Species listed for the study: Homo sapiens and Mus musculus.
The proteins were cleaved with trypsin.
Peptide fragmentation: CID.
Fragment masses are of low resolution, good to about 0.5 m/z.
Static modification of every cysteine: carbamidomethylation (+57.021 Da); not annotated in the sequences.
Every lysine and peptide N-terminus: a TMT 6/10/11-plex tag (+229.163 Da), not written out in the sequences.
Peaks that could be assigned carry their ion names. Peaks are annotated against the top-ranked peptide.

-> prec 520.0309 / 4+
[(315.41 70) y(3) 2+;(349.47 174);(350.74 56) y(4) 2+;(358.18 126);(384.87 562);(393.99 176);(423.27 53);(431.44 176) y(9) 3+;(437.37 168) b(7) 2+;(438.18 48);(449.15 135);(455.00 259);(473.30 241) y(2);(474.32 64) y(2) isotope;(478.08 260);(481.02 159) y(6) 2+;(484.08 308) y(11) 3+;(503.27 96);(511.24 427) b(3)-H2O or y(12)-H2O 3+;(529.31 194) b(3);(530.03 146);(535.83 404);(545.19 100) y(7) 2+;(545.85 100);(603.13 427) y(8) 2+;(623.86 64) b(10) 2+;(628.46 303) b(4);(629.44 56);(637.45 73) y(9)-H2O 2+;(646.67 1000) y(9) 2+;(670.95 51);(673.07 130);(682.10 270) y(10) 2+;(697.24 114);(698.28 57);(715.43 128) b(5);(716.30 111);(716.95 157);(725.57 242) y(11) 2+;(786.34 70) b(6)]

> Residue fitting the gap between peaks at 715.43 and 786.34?
The interval measures 70.91 and matches alanine (A), residue mass 71.04.

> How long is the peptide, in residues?
15 residues in total.

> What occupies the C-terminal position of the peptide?
It is lysine (K).

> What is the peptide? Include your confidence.
ALDVSASDEEMARPK
Reliability: 99%

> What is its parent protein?
Acylamino-acid-releasing enzyme (Apeh, Q8R146, Mus musculus), residues 181 to 195.